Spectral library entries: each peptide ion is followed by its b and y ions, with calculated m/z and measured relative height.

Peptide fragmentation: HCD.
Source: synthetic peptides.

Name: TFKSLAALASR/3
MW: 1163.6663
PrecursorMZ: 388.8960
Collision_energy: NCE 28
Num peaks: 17
167.098 1 y3^2
175.119 15 y1
223.640 9 y4^2
249.123 4 b2
262.151 19 y2
324.689 2 b6^2
333.188 100 y3
446.272 55 y4
458.782 3 y9^2
464.250 3 b4
517.309 35 y5
532.317 4 y10^2
577.334 6 b5
588.346 7 y6
648.372 17 b6
719.409 21 b7
788.462 6 y8

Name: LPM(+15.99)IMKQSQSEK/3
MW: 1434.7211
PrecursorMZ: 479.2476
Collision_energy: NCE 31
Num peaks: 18
147.113 24 y1
211.144 6 b2
276.155 5 y2
358.180 22 b3
363.187 17 y3
417.719 9 y7^2
471.264 5 b4
483.240 13 y8^2
491.246 7 y4
539.782 21 y9^2
578.278 41 y5
602.304 5 b5
613.299 43 y10^2
661.826 100 y11^2
706.337 24 y6
834.432 22 y7
965.472 21 y8
1078.556 14 y9

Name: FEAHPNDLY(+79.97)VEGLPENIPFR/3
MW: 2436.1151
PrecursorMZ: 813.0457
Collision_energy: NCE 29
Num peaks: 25
175.119 2 y1
277.118 1 b2
419.240 17 y3
436.735 43 y7^2
485.214 2 b4
493.277 2 y8^2
532.324 3 y4
584.229 20 b9^2
633.763 4 b10^2
646.367 10 y5
698.284 4 b11^2
726.795 6 b12^2
775.410 7 y6
811.337 3 b7
872.462 100 y7
924.421 11 b8
985.547 3 y8
1042.568 14 y9
1167.451 19 b9
1171.611 5 y10
1266.519 7 b10
1270.679 2 y11
1395.562 2 b11
1452.583 14 b12
1565.667 9 b13

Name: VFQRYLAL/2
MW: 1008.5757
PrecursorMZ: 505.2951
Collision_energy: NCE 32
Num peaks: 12
132.102 62 y1
203.139 39 y2
247.144 6 b2
404.229 10 b6^2
439.748 4 b7^2
531.304 18 b4
635.388 14 y5
694.367 26 b5
763.446 100 y6
807.451 44 b6
878.488 42 b7
910.515 49 y7

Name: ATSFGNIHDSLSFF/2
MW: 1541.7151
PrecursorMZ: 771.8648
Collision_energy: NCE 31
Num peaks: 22
166.086 73 y1
173.092 37 b2
260.124 4 b3
313.155 100 y2
400.187 8 y3
407.193 4 b4
464.214 3 b5
572.275 3 b11^2
578.257 5 b6
615.791 5 b12^2
691.341 9 b7
828.400 14 b8
852.389 16 y7
943.427 17 b9
1030.459 23 b10
1079.516 5 y9
1136.537 25 y10
1143.543 25 b11
1230.575 49 b12
1283.605 13 y11
1370.638 18 y12
1377.643 8 b13

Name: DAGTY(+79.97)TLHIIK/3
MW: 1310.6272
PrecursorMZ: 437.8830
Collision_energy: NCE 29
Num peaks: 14
147.113 100 y1
187.071 50 b2
187.144 23 y3^2
244.093 3 b3
260.197 52 y2
362.739 5 y6^2
373.281 21 y3
484.254 38 y7^2
510.340 35 y4
534.778 36 y8^2
563.289 59 y9^2
623.424 15 y5
724.472 32 y6
967.501 38 y7